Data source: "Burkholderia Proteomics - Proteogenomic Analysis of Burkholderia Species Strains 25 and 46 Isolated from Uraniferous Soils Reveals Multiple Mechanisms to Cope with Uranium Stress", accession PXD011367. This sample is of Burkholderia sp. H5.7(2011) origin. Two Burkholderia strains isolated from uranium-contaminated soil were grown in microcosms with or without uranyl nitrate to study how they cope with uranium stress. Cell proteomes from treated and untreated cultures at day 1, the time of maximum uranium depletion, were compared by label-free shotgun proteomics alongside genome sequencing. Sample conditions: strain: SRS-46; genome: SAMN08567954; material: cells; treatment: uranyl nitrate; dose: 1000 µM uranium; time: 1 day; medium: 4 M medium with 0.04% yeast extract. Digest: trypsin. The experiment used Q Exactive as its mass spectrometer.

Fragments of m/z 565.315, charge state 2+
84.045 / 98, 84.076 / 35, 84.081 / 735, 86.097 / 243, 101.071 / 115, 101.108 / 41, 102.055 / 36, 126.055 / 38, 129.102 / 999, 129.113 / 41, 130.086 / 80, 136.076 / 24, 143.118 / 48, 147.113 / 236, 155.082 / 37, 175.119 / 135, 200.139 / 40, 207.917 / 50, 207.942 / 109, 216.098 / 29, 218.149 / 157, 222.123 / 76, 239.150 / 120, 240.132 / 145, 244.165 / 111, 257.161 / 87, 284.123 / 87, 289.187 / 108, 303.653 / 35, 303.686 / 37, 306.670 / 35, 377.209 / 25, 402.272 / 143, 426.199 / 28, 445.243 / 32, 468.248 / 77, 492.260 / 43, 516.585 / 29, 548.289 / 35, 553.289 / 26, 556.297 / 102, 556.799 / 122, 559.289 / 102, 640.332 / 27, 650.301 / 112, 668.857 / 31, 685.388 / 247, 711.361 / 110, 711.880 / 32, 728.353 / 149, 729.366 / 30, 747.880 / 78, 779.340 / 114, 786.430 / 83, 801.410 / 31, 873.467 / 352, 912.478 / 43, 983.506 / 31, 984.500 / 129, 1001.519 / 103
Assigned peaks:
ion	m/z
y1	147.113
y2	218.149
y3	289.187
y4	402.272
y7	685.388
y8	786.430
y9	873.467
y10	1001.519
b2	257.161
b4	445.243
b7	728.353
b9	912.478
b10	983.506
b10²⁺	492.260
y1-H2O	129.102
y1-NH3	130.086
y2-H2O	200.139
y10-NH3	984.500
b2-H2O	239.150
b2-NH3	240.132
a1	101.108
precursor-NH3²⁺	556.799
int. QS	216.098
int. PAD	284.123
int. PADIA	468.248
imm. Q-NH3	84.045
imm. K-NH3	84.081
imm. L/I	86.097
imm. Q	101.071
Leading candidate: KQSTPADIAAK, probability 99%
Formula: C48H84N14O17
Share of listed intensity explained: 74%
Measured neutral mass: 1128.615 Da